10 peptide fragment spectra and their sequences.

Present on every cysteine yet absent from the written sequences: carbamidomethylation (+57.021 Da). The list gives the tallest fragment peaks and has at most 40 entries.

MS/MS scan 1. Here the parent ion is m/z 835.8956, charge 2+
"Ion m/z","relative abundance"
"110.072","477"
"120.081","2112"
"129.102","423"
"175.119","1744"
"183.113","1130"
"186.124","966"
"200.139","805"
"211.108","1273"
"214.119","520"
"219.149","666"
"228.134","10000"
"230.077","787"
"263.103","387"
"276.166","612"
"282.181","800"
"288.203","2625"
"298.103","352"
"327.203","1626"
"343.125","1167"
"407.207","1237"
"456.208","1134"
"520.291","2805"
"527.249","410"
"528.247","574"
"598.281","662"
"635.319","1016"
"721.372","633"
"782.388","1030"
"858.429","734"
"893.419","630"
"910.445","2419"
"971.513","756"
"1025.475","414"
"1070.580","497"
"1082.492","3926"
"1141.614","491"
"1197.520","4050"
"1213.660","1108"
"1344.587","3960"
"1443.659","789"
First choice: LNVFDGDQFDIMTR
Est. probability: 0.99
Next best: none
Modifications: none
Elemental formula: C73H111N19O24S
Matched intensity: 73%
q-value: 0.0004
Order not shown by the fragments: L1-N2
Explained peaks: y(1) 175.119 | y(2) 276.166 | y(3) 407.207 | y(4) 520.291 | y(5) 635.319 | y(6) 782.388 | y(7) 910.445 | y(8) 1025.475 | y(9) 1082.492 | y(10) 1197.520 | y(11) 1344.587 | y(12) 1443.659 | b(2) 228.134 | b(3) 327.203 | y(7)-NH3 893.419 | b(2)-NH3 211.108 | a(2) 200.139 | internal-NV-CO 186.124 | internal-NV 214.119 | internal-FD 263.103 | imm F 120.081

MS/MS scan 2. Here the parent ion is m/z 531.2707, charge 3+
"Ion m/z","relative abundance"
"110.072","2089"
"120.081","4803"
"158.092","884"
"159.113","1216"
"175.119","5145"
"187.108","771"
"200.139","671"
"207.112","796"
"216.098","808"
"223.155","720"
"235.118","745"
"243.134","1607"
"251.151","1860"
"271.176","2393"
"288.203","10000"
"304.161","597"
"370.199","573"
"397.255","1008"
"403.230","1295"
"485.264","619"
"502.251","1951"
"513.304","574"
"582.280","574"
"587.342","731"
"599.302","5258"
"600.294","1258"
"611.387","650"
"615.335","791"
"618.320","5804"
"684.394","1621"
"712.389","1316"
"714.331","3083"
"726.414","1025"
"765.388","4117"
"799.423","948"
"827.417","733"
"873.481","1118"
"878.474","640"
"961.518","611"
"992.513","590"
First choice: DPHLHNLFSQVER
Est. probability: 0.99
Next best: none
Modifications: none
Elemental formula: C70H106N22O21
Matched intensity: 64%
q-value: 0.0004
Order not shown by the fragments: D1-H5, S9-Q10
Explained peaks: y(1) 175.119 | y(2) 304.161 | y(3) 403.230 | y(5) 618.320 | y(6) 765.388 | y(7) 878.474 | y(8) 992.513 | b(5) 600.294 | b(6) 714.331 | b(7) 827.417 | y(1)-NH3 158.092 | b(5)-H2O 582.280 | a(7) 799.423 | internal-SQ 216.098 | internal-HL-CO 223.155 | internal-PH 235.118 | internal-HL 251.151 | internal-PHLH 485.264 | internal-HLHN 502.251 | internal-PHLHN 599.302 | internal-PHLHNL 712.389 | imm H 110.072 | imm F 120.081

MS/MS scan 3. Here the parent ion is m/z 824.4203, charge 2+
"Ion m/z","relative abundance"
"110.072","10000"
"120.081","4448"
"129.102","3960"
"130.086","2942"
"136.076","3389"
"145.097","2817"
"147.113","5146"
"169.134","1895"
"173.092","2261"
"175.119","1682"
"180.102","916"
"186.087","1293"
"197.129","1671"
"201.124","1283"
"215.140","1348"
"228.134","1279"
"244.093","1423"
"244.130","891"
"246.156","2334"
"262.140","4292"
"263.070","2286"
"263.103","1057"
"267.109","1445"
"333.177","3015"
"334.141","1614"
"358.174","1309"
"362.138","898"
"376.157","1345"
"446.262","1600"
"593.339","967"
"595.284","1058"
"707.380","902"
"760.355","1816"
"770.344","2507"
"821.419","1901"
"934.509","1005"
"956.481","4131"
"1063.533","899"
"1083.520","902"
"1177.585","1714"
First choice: TAQGLNELNNFLADK
Est. probability: 0.99
Next best: none
Modifications: none
Elemental formula: C71H114N20O25
Matched intensity: 50%
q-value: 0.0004
Order not shown by the fragments: T1-A2, Q3-G4
Explained peaks: y(1) 147.113 | y(2) 262.140 | y(3) 333.177 | y(4) 446.262 | y(5) 593.339 | y(6) 707.380 | y(7) 821.419 | y(8) 934.509 | y(9) 1063.533 | y(10) 1177.585 | b(2) 173.092 | b(4) 358.174 | y(1)-H2O 129.102 | y(1)-NH3 130.086 | y(2)-H2O 244.130 | a(2) 145.097 | internal-QG 186.087 | internal-LN 228.134 | internal-NE 244.093 | imm F 120.081

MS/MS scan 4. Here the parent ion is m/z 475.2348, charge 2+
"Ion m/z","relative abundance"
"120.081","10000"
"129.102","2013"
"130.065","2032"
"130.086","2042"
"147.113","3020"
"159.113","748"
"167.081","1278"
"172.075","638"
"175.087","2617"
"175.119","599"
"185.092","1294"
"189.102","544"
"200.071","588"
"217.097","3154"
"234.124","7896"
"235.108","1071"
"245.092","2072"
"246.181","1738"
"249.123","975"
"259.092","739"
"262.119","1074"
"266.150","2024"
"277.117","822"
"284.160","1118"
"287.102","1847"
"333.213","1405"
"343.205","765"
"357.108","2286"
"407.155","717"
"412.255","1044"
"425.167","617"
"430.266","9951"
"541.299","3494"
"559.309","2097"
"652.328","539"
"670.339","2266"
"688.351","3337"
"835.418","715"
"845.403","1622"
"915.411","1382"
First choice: NFEEPSVK
Est. probability: 0.99
Next best: none
Modifications: none
Elemental formula: C42H64N10O15
Matched intensity: 74%
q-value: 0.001
Order not shown by the fragments: none
Explained peaks: y(1) 147.113 | y(2) 246.181 | y(3) 333.213 | y(4) 430.266 | y(5) 559.309 | y(6) 688.351 | y(7) 835.418 | b(2) 262.119 | y(1)-H2O 129.102 | y(1)-NH3 130.086 | y(4)-H2O 412.255 | y(5)-H2O 541.299 | y(6)-H2O 670.339 | b(2)-NH3 245.092 | a(2) 234.124 | internal-PS-H2O 167.081 | internal-PS 185.092 | internal-FE-CO 249.123 | internal-EE 259.092 | internal-PSV-H2O 266.150 | internal-FE 277.117 | internal-PSV 284.160 | imm F 120.081

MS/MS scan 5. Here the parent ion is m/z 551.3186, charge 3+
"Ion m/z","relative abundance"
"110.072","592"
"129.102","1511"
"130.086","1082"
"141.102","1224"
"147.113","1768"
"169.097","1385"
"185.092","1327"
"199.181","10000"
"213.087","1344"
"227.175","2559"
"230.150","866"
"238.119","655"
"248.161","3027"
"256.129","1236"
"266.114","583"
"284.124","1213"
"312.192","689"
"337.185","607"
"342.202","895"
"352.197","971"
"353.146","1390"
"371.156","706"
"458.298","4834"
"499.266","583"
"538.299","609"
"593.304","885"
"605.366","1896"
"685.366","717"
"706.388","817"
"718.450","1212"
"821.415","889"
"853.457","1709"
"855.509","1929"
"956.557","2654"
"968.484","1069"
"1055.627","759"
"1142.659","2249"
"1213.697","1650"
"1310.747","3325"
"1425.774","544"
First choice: LLDPASVTHLFPLTK
Est. probability: 0.99
Next best: none
Modifications: none
Elemental formula: C78H126N18O21
Matched intensity: 87%
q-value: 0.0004
Order not shown by the fragments: P12-L13
Explained peaks: y(1) 147.113 | y(2) 248.161 | y(4) 458.298 | y(5) 605.366 | y(6) 718.450 | y(7) 855.509 | y(8) 956.557 | y(9) 1055.627 | y(10) 1142.659 | y(11) 1213.697 | y(12) 1310.747 | y(13) 1425.774 | b(2) 227.175 | b(3) 342.202 | y(1)-H2O 129.102 | y(1)-NH3 130.086 | y(2)-H2O 230.150 | a(2) 199.181 | internal-PA-CO 141.102 | internal-PA 169.097 | internal-DP-CO 185.092 | internal-DP 213.087 | internal-PAS-H2O 238.119 | internal-PAS 256.129 | internal-DPA 284.124 | internal-PLT 312.192 | internal-THL 352.197 | internal-DPAS 371.156 | internal-THLF 499.266 | internal-PASVTH 593.304 | imm H 110.072

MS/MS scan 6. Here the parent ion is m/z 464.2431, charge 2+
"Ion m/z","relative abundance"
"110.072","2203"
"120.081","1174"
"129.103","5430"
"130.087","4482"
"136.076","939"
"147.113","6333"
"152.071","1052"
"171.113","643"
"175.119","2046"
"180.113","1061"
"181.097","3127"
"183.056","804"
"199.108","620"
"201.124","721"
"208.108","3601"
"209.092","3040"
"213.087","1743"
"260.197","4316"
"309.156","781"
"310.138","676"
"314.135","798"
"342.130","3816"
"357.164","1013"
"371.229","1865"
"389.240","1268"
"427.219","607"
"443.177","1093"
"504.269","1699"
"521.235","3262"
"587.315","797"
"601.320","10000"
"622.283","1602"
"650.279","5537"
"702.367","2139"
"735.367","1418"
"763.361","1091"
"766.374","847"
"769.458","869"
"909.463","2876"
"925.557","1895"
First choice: QPTPDELK
Est. probability: 0.99
Next best: none
Modifications: none
Elemental formula: C40H66N10O15
Matched intensity: 75%
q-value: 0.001
Order not shown by the fragments: Q1-P2
Explained peaks: y(1) 147.113 | y(2) 260.197 | y(3) 389.240 | y(4) 504.269 | y(5) 601.320 | y(6) 702.367 | y(1)-H2O 129.103 | y(1)-NH3 130.087 | y(3)-H2O 371.229 | b(2)-H2O 208.108 | b(2)-NH3 209.092 | b(3)-H2O 309.156 | b(3)-NH3 310.138 | b(5)-H2O 521.235 | b(6)-H2O 650.279 | b(7)-H2O 763.361 | internal-PT-CO 171.113 | internal-PT-H2O 181.097 | internal-PT 199.108 | internal-PD 213.087 | internal-TPD 314.135 | internal-PDE 342.130 | internal-TPDE 443.177

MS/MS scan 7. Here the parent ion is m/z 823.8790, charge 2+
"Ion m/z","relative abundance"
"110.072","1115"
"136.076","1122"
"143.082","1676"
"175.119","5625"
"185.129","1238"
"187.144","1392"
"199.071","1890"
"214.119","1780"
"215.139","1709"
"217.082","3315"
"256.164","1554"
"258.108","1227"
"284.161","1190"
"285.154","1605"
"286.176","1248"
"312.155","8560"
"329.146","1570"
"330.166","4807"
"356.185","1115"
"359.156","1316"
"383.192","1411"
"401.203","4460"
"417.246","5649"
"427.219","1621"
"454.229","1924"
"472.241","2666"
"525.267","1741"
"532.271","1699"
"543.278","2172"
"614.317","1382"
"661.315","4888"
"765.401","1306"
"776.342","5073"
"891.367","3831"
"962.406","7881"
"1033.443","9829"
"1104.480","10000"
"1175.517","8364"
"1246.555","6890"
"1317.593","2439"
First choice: DTLAAAAAADDEDLER
Est. probability: 0.99
Next best: none
Modifications: none
Elemental formula: C66H107N19O30
Matched intensity: 93%
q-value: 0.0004
Order not shown by the fragments: D1-T2, L14-E15
Explained peaks: y(1) 175.119 | y(3) 417.246 | y(4) 532.271 | y(5) 661.315 | y(6) 776.342 | y(7) 891.367 | y(8) 962.406 | y(9) 1033.443 | y(10) 1104.480 | y(11) 1175.517 | y(12) 1246.555 | y(13) 1317.593 | b(2) 217.082 | b(3) 330.166 | b(4) 401.203 | b(5) 472.241 | b(6) 543.278 | b(7) 614.317 | b(2)-H2O 199.071 | b(3)-H2O 312.155 | b(4)-H2O 383.192 | b(5)-H2O 454.229 | b(6)-H2O 525.267 | internal-AA 143.082 | internal-LA 185.129 | internal-TL-CO 187.144 | internal-AAA 214.119 | internal-TL 215.139 | internal-LAA 256.164 | internal-AAD 258.108 | internal-AAAA 285.154 | internal-TLA 286.176 | internal-AAAD 329.146

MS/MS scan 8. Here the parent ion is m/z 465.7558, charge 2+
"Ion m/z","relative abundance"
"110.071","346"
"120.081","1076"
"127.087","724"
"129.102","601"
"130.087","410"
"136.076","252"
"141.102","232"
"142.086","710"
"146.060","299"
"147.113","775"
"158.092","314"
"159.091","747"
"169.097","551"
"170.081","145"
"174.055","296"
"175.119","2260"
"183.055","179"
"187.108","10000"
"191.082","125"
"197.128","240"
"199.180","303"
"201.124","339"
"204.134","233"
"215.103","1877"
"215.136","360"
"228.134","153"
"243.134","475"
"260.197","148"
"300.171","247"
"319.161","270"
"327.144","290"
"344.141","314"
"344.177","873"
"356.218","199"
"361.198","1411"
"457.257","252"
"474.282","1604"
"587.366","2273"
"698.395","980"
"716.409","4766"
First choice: DVELLWR
Est. probability: 0.95
Next best: none
Modifications: none
Elemental formula: C43H67N11O12
Matched intensity: 74%
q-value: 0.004
Order not shown by the fragments: D1-V2
Explained peaks: y(1) 175.119 | y(2) 361.198 | y(3) 474.282 | y(4) 587.366 | y(5) 716.409 | b(2) 215.103 | b(3) 344.141 | y(1)-NH3 158.092 | y(3)-NH3 457.257 | y(5)-H2O 698.395 | a(2) 187.108 | internal-EL 243.134 | internal-LW 300.171 | internal-ELL 356.218 | imm W 159.091

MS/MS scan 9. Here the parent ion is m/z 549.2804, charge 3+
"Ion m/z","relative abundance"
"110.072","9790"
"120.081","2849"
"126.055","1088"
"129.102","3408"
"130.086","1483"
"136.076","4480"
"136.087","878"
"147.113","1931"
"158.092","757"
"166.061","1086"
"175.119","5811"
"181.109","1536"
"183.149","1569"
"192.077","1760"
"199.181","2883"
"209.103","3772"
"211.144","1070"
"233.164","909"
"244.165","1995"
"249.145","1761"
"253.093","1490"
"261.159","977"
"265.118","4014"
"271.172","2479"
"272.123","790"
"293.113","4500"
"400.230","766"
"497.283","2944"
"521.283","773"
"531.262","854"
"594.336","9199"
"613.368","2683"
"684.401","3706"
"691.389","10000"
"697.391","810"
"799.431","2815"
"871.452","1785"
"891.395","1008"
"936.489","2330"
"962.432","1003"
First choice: AHDSVSLHDAPLLDR
Est. probability: 0.90
Next best: none
Modifications: none
Elemental formula: C70H112N22O24
Matched intensity: 32%
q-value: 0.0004
Order not shown by the fragments: A1-H2, D3-L7, P11-D14
Explained peaks: y(1) 175.119 | y(5) 613.368 | y(6) 684.401 | y(7) 799.431 | y(8) 936.489 | b(2) 209.103 | b(9) 962.432 | y(1)-NH3 158.092 | a(2) 181.109 | imm H 110.072

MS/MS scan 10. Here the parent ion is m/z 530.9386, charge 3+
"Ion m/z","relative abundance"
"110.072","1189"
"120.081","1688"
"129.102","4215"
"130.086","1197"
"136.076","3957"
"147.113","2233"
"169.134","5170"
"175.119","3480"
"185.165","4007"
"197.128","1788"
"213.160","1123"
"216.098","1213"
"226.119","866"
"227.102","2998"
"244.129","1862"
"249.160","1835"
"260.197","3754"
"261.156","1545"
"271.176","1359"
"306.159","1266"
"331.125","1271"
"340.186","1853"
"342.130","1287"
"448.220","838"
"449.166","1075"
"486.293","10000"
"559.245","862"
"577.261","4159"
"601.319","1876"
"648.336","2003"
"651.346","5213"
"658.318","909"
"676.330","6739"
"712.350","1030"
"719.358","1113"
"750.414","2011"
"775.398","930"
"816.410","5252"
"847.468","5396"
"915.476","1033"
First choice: KDGFEVVSQDPELK
Est. probability: 0.99
Next best: none
Modifications: none
Elemental formula: C70H111N17O25
Matched intensity: 60%
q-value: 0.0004
Order not shown by the fragments: K1-D2, G3-F4, S8-Q9, P11-E12
Explained peaks: y(1) 147.113 | y(2) 260.197 | y(4) 486.293 | y(5) 601.319 | y(7) 816.410 | y(8) 915.476 | b(2) 244.129 | b(4) 448.220 | b(5) 577.261 | b(6) 676.330 | b(7) 775.398 | y(1)-H2O 129.102 | y(1)-NH3 130.086 | y(6)-NH3 712.350 | b(2)-H2O 226.119 | b(2)-NH3 227.102 | b(4)-NH3++ 216.098 | b(5)-H2O 559.245 | b(6)-H2O 658.318 | a(6) 648.336 | internal-SQD 331.125 | internal-PEL 340.186 | internal-DPE 342.130 | internal-DGFE 449.166 | imm F 120.081

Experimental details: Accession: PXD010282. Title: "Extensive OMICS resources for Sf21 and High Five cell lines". Species in the dataset: Spodoptera frugiperda and Trichoplusia ni. Digestion: trypsin. Fragments with a clear isotope pattern were recalculated as singly charged ions.